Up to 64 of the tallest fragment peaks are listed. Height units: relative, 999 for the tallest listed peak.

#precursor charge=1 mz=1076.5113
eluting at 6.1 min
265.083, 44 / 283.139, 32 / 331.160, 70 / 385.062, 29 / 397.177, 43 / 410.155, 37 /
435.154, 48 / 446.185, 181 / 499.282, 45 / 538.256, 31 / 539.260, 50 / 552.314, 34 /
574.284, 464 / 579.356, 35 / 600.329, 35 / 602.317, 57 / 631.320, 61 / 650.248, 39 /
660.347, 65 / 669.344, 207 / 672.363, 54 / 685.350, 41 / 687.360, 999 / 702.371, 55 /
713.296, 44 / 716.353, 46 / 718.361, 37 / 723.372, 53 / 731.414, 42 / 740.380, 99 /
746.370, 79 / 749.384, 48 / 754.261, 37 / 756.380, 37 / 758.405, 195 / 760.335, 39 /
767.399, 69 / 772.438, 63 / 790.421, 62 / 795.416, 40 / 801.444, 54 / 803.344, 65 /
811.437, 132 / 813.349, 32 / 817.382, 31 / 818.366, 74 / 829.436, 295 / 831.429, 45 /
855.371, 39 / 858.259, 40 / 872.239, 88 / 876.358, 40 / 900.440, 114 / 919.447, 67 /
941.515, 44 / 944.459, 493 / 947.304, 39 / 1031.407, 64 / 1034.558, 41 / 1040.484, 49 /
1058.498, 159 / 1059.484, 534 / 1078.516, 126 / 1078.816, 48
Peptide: GTTADKIAADN
Probability correct: 99%
Mods: none
Formula: C43H73N13O19
Monoisotopic mass: 1075.5146 Da
Explained intensity: 65%
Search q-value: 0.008
Source protein: Immunoglobulin G-binding protein A (spa, P38507)
Taxon: Staphylococcus aureus
Precursor neutral mass: 1075.504 Da
Residues whose order the peaks leave open: G1-T3
Peak annotations:
m/z 331.160: b4
m/z 446.185: b5
m/z 574.284: b6
m/z 631.320: y6
m/z 669.344: b7-18
m/z 687.360: b7
m/z 740.380: b8-18
m/z 746.370: y7
m/z 758.405: b8
m/z 801.444: a9
m/z 811.437: b9-18
m/z 817.382: y8
m/z 829.436: b9
m/z 900.440: y9-18
m/z 944.459: b10
m/z 1058.498: precursor-18
m/z 1059.484: precursor-17

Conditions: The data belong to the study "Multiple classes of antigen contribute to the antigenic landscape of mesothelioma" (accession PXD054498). The sample analysed here came from Homo sapiens. Sample conditions: material: pleural effusion cells; clinical group: epithelioid malignant pleural mesothelioma; extract: HLA class I peptides (W6/32 immunoprecipitation). Digestion enzyme: none used. Tandem mass spectra were obtained on Bruker Daltonics timsTOF series.